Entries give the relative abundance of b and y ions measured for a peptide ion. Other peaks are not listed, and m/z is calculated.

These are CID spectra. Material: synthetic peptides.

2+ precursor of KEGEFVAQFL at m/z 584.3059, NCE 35
Peak: 258.145, Intensity: 19 <b2+>
Peak: 279.170, Intensity: 636 <y2+>
Peak: 296.142, Intensity: 2 <b5++>
Peak: 315.166, Intensity: 6 <b3+>
Peak: 381.195, Intensity: 30 <b7++>
Peak: 407.229, Intensity: 95 <y3+>
Peak: 444.209, Intensity: 108 <b4+>
Peak: 445.224, Intensity: 56 <b8++>
Peak: 478.266, Intensity: 306 <y4+>
Peak: 518.759, Intensity: 602 <b9++>
Peak: 577.334, Intensity: 32 <y5+>
Peak: 591.277, Intensity: 44 <b5+>
Peak: 690.346, Intensity: 614 <b6+>
Peak: 724.403, Intensity: 81 <y6+>
Peak: 761.383, Intensity: 264 <b7+>
Peak: 853.445, Intensity: 9 <y7+>
Peak: 889.441, Intensity: 1000 <b8+>
Peak: 910.467, Intensity: 23 <y8+>
Peak: 1036.510, Intensity: 91 <b9+>
Peak: 1039.510, Intensity: 2 <y9+>

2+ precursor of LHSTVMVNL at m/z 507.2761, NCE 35
Peak: 220.119, Intensity: 4 <b4++>
Peak: 246.145, Intensity: 244 <y2+>
Peak: 251.150, Intensity: 108 <b2+>
Peak: 335.173, Intensity: 17 <b6++>
Peak: 338.182, Intensity: 15 <b3+>
Peak: 345.213, Intensity: 125 <y3+>
Peak: 384.707, Intensity: 158 <b7++>
Peak: 439.230, Intensity: 19 <b4+>
Peak: 441.729, Intensity: 1000 <b8++>
Peak: 450.734, Intensity: 924 <y8++>
Peak: 476.254, Intensity: 168 <y4+>
Peak: 538.298, Intensity: 107 <b5+>
Peak: 575.322, Intensity: 9 <y5+>
Peak: 669.339, Intensity: 165 <b6+>
Peak: 676.370, Intensity: 12 <y6+>
Peak: 763.402, Intensity: 30 <y7+>
Peak: 768.407, Intensity: 517 <b7+>
Peak: 882.450, Intensity: 188 <b8+>
Peak: 900.461, Intensity: 141 <y8+>

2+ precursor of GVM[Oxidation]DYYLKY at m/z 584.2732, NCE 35
Peak: 182.081, Intensity: 263 <y1+>
Peak: 304.133, Intensity: 66 <b3+>
Peak: 310.176, Intensity: 516 <y2+>
Peak: 375.197, Intensity: 259 <y5++>
Peak: 419.159, Intensity: 56 <b4+>
Peak: 423.260, Intensity: 195 <y3+>
Peak: 493.736, Intensity: 510 <b8++>
Peak: 506.228, Intensity: 760 <y7++>
Peak: 555.762, Intensity: 127 <y8++>
Peak: 745.286, Intensity: 185 <b6+>
Peak: 749.387, Intensity: 55 <y5+>
Peak: 858.370, Intensity: 1000 <b7+>
Peak: 864.414, Intensity: 216 <y6+>
Peak: 986.465, Intensity: 587 <b8+>
Peak: 1011.449, Intensity: 233 <y7+>

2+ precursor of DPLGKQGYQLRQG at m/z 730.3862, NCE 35
Peak: 213.087, Intensity: 1 <b2+>
Peak: 320.177, Intensity: 1 <b6++>
Peak: 326.171, Intensity: 13 <b3+>
Peak: 360.199, Intensity: 16 <y3+>
Peak: 383.193, Intensity: 15 <b4+>
Peak: 411.217, Intensity: 3 <y7++>
Peak: 430.219, Intensity: 1 <b8++>
Peak: 473.283, Intensity: 25 <y4+>
Peak: 475.246, Intensity: 2 <y8++>
Peak: 494.248, Intensity: 1 <b9++>
Peak: 511.287, Intensity: 16 <b5+>
Peak: 539.294, Intensity: 20 <y9++>
Peak: 550.790, Intensity: 4 <b10++>
Peak: 567.804, Intensity: 70 <y10++>
Peak: 601.342, Intensity: 25 <y5+>
Peak: 624.346, Intensity: 40 <y11++>
Peak: 628.841, Intensity: 15 <b11++>
Peak: 639.346, Intensity: 17 <b6+>
Peak: 672.873, Intensity: 1000 <y12++>
Peak: 692.870, Intensity: 40 <b12++>
Peak: 696.367, Intensity: 10 <b7+>
Peak: 764.405, Intensity: 12 <y6+>
Peak: 821.426, Intensity: 71 <y7+>
Peak: 859.431, Intensity: 10 <b8+>
Peak: 949.485, Intensity: 78 <y8+>
Peak: 987.489, Intensity: 11 <b9+>
Peak: 1077.580, Intensity: 13 <y9+>
Peak: 1100.573, Intensity: 9 <b10+>
Peak: 1134.601, Intensity: 41 <y10+>
Peak: 1247.686, Intensity: 5 <y11+>
Peak: 1256.675, Intensity: 3 <b11+>

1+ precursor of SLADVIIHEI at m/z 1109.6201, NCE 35
Peak: 387.187, Intensity: 9 <b4+>
Peak: 398.203, Intensity: 182 <y3+>
Peak: 486.256, Intensity: 39 <b5+>
Peak: 511.287, Intensity: 139 <y4+>
Peak: 599.340, Intensity: 135 <b6+>
Peak: 624.372, Intensity: 77 <y5+>
Peak: 712.424, Intensity: 108 <b7+>
Peak: 723.440, Intensity: 75 <y6+>
Peak: 838.467, Intensity: 29 <y7+>
Peak: 849.483, Intensity: 505 <b8+>
Peak: 909.504, Intensity: 54 <y8+>
Peak: 978.525, Intensity: 1000 <b9+>
Peak: 1022.588, Intensity: 4 <y9+>

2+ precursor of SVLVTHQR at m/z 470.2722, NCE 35
Peak: 175.119, Intensity: 19 <y1+>
Peak: 187.108, Intensity: 184 <b2+>
Peak: 271.146, Intensity: 73 <y4++>
Peak: 300.192, Intensity: 298 <b3+>
Peak: 303.178, Intensity: 126 <y2+>
Peak: 320.680, Intensity: 89 <y5++>
Peak: 377.222, Intensity: 1000 <y6++>
Peak: 383.216, Intensity: 10 <b7++>
Peak: 399.260, Intensity: 71 <b4+>
Peak: 426.756, Intensity: 48 <y7++>
Peak: 440.236, Intensity: 198 <y3+>
Peak: 500.308, Intensity: 26 <b5+>
Peak: 541.284, Intensity: 777 <y4+>
Peak: 637.367, Intensity: 48 <b6+>
Peak: 640.353, Intensity: 487 <y5+>
Peak: 753.437, Intensity: 362 <y6+>
Peak: 765.425, Intensity: 28 <b7+>
Peak: 852.505, Intensity: 1 <y7+>

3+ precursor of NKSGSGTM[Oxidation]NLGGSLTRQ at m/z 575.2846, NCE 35
Peak: 165.592, Intensity: 1 <b3++>
Peak: 194.103, Intensity: 1 <b4++>
Peak: 243.145, Intensity: 31 <b2+>
Peak: 259.158, Intensity: 3 <y4++>
Peak: 266.130, Intensity: 1 <b6++>
Peak: 303.178, Intensity: 63 <y2+>
Peak: 316.654, Intensity: 1 <b7++>
Peak: 330.177, Intensity: 7 <b3+>
Peak: 331.185, Intensity: 9 <y6++>
Peak: 359.696, Intensity: 19 <y7++>
Peak: 387.199, Intensity: 11 <b4+>
Peak: 390.171, Intensity: 15 <b8++>
Peak: 404.225, Intensity: 201 <y3+>
Peak: 416.238, Intensity: 26 <y8++>
Peak: 447.193, Intensity: 68 <b9++>
Peak: 473.259, Intensity: 30 <y9++>
Peak: 474.231, Intensity: 18 <b5+>
Peak: 503.735, Intensity: 732 <b10++>
Peak: 517.309, Intensity: 140 <y4+>
Peak: 531.252, Intensity: 11 <b6+>
Peak: 532.245, Intensity: 132 <b11++>
Peak: 546.777, Intensity: 32 <y10++>
Peak: 560.756, Intensity: 54 <b12++>
Peak: 597.301, Intensity: 12 <y11++>
Peak: 604.272, Intensity: 146 <b13++>
Peak: 604.341, Intensity: 146 <y5+>
Peak: 625.812, Intensity: 15 <y12++>
Peak: 632.300, Intensity: 16 <b7+>
Peak: 660.814, Intensity: 53 <b14++>
Peak: 661.363, Intensity: 299 <y6+>
Peak: 669.328, Intensity: 14 <y13++>
Peak: 697.838, Intensity: 20 <y14++>
Peak: 711.338, Intensity: 60 <b15++>
Peak: 718.384, Intensity: 1000 <y7+>
Peak: 741.354, Intensity: 71 <y15++>
Peak: 779.335, Intensity: 37 <b8+>
Peak: 789.389, Intensity: 535 <b16++>
Peak: 805.402, Intensity: 7 <y16++>
Peak: 831.468, Intensity: 27 <y8+>
Peak: 893.378, Intensity: 43 <b9+>
Peak: 945.511, Intensity: 24 <y9+>
Peak: 1006.462, Intensity: 18 <b10+>
Peak: 1063.484, Intensity: 5 <b11+>
Peak: 1092.547, Intensity: 1 <y10+>
Peak: 1120.505, Intensity: 2 <b12+>
Peak: 1193.594, Intensity: 1 <y11+>
Peak: 1207.537, Intensity: 1 <b13+>
Peak: 1320.621, Intensity: 1 <b14+>

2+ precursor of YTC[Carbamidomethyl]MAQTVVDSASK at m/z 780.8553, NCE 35
Peak: 234.145, Intensity: 47 <y2+>
Peak: 265.118, Intensity: 50 <b2+>
Peak: 305.182, Intensity: 51 <y3+>
Peak: 353.193, Intensity: 26 <y7++>
Peak: 392.214, Intensity: 188 <y4+>
Peak: 425.149, Intensity: 243 <b3+>
Peak: 503.264, Intensity: 18 <y10++>
Peak: 507.241, Intensity: 457 <y5+>
Peak: 556.189, Intensity: 135 <b4+>
Peak: 606.309, Intensity: 685 <y6+>
Peak: 627.227, Intensity: 210 <b5+>
Peak: 648.800, Intensity: 1000 <y12++>
Peak: 699.324, Intensity: 146 <y13++>
Peak: 705.378, Intensity: 408 <y7+>
Peak: 755.285, Intensity: 229 <b6+>
Peak: 806.425, Intensity: 772 <y8+>
Peak: 856.333, Intensity: 112 <b7+>
Peak: 934.484, Intensity: 749 <y9+>
Peak: 955.401, Intensity: 152 <b8+>
Peak: 1005.521, Intensity: 956 <y10+>
Peak: 1054.470, Intensity: 150 <b9+>
Peak: 1136.562, Intensity: 656 <y11+>
Peak: 1169.497, Intensity: 102 <b10+>
Peak: 1256.529, Intensity: 34 <b11+>
Peak: 1296.592, Intensity: 295 <y12+>
Peak: 1327.566, Intensity: 33 <b12+>
Peak: 1397.640, Intensity: 37 <y13+>
Peak: 1414.598, Intensity: 28 <b13+>

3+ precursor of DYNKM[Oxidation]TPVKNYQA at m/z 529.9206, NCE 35
Peak: 218.114, Intensity: 12 <y2+>
Peak: 261.121, Intensity: 6 <b4++>
Peak: 279.098, Intensity: 19 <b2+>
Peak: 312.161, Intensity: 4 <y5++>
Peak: 361.695, Intensity: 12 <y6++>
Peak: 381.177, Intensity: 9 <y3+>
Peak: 385.163, Intensity: 101 <b6++>
Peak: 393.140, Intensity: 8 <b3+>
Peak: 410.222, Intensity: 42 <y7++>
Peak: 433.689, Intensity: 15 <b7++>
Peak: 483.223, Intensity: 63 <b8++>
Peak: 521.235, Intensity: 255 <b4+>
Peak: 534.263, Intensity: 7 <y9++>
Peak: 547.271, Intensity: 13 <b9++>
Peak: 598.311, Intensity: 10 <y10++>
Peak: 604.292, Intensity: 41 <b10++>
Peak: 623.315, Intensity: 15 <y5+>
Peak: 655.332, Intensity: 33 <y11++>
Peak: 668.271, Intensity: 16 <b5+>
Peak: 685.824, Intensity: 239 <b11++>
Peak: 722.383, Intensity: 10 <y6+>
Peak: 736.864, Intensity: 1 <y12++>
Peak: 749.853, Intensity: 1000 <b12++>
Peak: 769.319, Intensity: 46 <b6+>
Peak: 819.436, Intensity: 19 <y7+>
Peak: 866.371, Intensity: 3 <b7+>
Peak: 965.440, Intensity: 4 <b8+>
Peak: 1093.535, Intensity: 1 <b9+>

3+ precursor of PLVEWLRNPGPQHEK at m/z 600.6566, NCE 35
Peak: 207.111, Intensity: 1 <y3++>
Peak: 211.144, Intensity: 71 <b2+>
Peak: 271.140, Intensity: 3 <y4++>
Peak: 276.155, Intensity: 7 <y2+>
Peak: 310.213, Intensity: 30 <b3+>
Peak: 319.666, Intensity: 8 <y5++>
Peak: 348.177, Intensity: 1 <y6++>
Peak: 396.704, Intensity: 30 <y7++>
Peak: 413.214, Intensity: 18 <y3+>
Peak: 439.255, Intensity: 30 <b4+>
Peak: 447.763, Intensity: 33 <b7++>
Peak: 453.725, Intensity: 11 <y8++>
Peak: 504.785, Intensity: 37 <b8++>
Peak: 531.776, Intensity: 55 <y9++>
Peak: 541.273, Intensity: 15 <y4+>
Peak: 553.311, Intensity: 15 <b9++>
Peak: 588.318, Intensity: 138 <y10++>
Peak: 625.334, Intensity: 22 <b5+>
Peak: 630.348, Intensity: 9 <b11++>
Peak: 638.326, Intensity: 37 <y5+>
Peak: 681.357, Intensity: 187 <y11++>
Peak: 694.378, Intensity: 11 <b12++>
Peak: 695.347, Intensity: 25 <y6+>
Peak: 738.419, Intensity: 98 <b6+>
Peak: 745.879, Intensity: 350 <y12++>
Peak: 762.907, Intensity: 29 <b13++>
Peak: 792.400, Intensity: 53 <y7+>
Peak: 795.413, Intensity: 1000 <y13++>
Peak: 827.428, Intensity: 65 <b14++>
Peak: 851.955, Intensity: 213 <y14++>
Peak: 894.520, Intensity: 7 <b7+>
Peak: 906.443, Intensity: 18 <y8+>
Peak: 1008.562, Intensity: 26 <b8+>
Peak: 1062.544, Intensity: 4 <y9+>
Peak: 1162.637, Intensity: 1 <b10+>
Peak: 1175.628, Intensity: 1 <y10+>
Peak: 1387.748, Intensity: 1 <b12+>

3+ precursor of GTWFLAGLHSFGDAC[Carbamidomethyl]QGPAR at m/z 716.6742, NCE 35
Peak: 264.648, Intensity: 11 <y5++>
Peak: 343.209, Intensity: 117 <y3+>
Peak: 344.663, Intensity: 75 <y6++>
Peak: 345.156, Intensity: 62 <b3+>
Peak: 380.182, Intensity: 44 <y7++>
Peak: 400.230, Intensity: 392 <y4+>
Peak: 437.695, Intensity: 30 <y8++>
Peak: 466.206, Intensity: 139 <y9++>
Peak: 492.224, Intensity: 161 <b4+>
Peak: 492.259, Intensity: 161 <b9++>
Peak: 528.289, Intensity: 255 <y5+>
Peak: 535.775, Intensity: 48 <b10++>
Peak: 539.740, Intensity: 65 <y10++>
Peak: 583.256, Intensity: 187 <y11++>
Peak: 605.308, Intensity: 198 <b5+>
Peak: 609.309, Intensity: 212 <b11++>
Peak: 637.819, Intensity: 104 <b12++>
Peak: 651.786, Intensity: 442 <y12++>
Peak: 676.345, Intensity: 312 <b6+>
Peak: 688.320, Intensity: 821 <y6+>
Peak: 695.333, Intensity: 269 <b13++>
Peak: 708.328, Intensity: 152 <y13++>
Peak: 730.852, Intensity: 168 <b14++>
Peak: 733.367, Intensity: 23 <b7+>
Peak: 736.839, Intensity: 900 <y14++>
Peak: 759.357, Intensity: 215 <y7+>
Peak: 772.357, Intensity: 1000 <y15++>
Peak: 810.867, Intensity: 312 <b15++>
Peak: 828.899, Intensity: 845 <y16++>
Peak: 846.451, Intensity: 164 <b8+>
Peak: 874.896, Intensity: 586 <b16++>
Peak: 902.433, Intensity: 633 <y17++>
Peak: 903.407, Intensity: 400 <b17++>
Peak: 931.405, Intensity: 338 <y9+>
Peak: 983.510, Intensity: 84 <b9+>
Peak: 987.452, Intensity: 312 <b19++>
Peak: 995.473, Intensity: 280 <y18++>
Peak: 1045.997, Intensity: 13 <y19++>
Peak: 1070.542, Intensity: 46 <b10+>
Peak: 1078.474, Intensity: 6 <y10+>
Peak: 1165.505, Intensity: 22 <y11+>
Peak: 1217.610, Intensity: 98 <b11+>
Peak: 1274.632, Intensity: 69 <b12+>
Peak: 1302.564, Intensity: 8 <y12+>
Peak: 1389.659, Intensity: 53 <b13+>
Peak: 1460.696, Intensity: 26 <b14+>

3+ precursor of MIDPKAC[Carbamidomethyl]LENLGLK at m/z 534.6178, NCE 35
Peak: 159.113, Intensity: 1 <y3++>
Peak: 245.132, Intensity: 75 <b2+>
Peak: 260.197, Intensity: 1 <y2+>
Peak: 317.218, Intensity: 3 <y3+>
Peak: 337.198, Intensity: 2 <y6++>
Peak: 360.159, Intensity: 49 <b3+>
Peak: 393.740, Intensity: 4 <y7++>
Peak: 408.691, Intensity: 8 <b7++>
Peak: 430.302, Intensity: 2 <y4+>
Peak: 457.212, Intensity: 2 <b4+>
Peak: 465.233, Intensity: 6 <b8++>
Peak: 509.273, Intensity: 1 <y9++>
Peak: 544.345, Intensity: 8 <y5+>
Peak: 573.321, Intensity: 23 <y10++>
Peak: 585.307, Intensity: 3 <b5+>
Peak: 586.776, Intensity: 1 <b10++>
Peak: 621.847, Intensity: 334 <y11++>
Peak: 643.318, Intensity: 2 <b11++>
Peak: 671.828, Intensity: 8 <b12++>
Peak: 673.388, Intensity: 13 <y6+>
Peak: 679.361, Intensity: 1000 <y12++>
Peak: 728.370, Intensity: 10 <b13++>
Peak: 735.903, Intensity: 292 <y13++>
Peak: 786.472, Intensity: 6 <y7+>
Peak: 816.374, Intensity: 4 <b7+>
Peak: 929.458, Intensity: 1 <b8+>
Peak: 946.503, Intensity: 3 <y8+>
Peak: 1017.540, Intensity: 4 <y9+>
Peak: 1058.501, Intensity: 1 <b9+>
Peak: 1145.635, Intensity: 1 <y10+>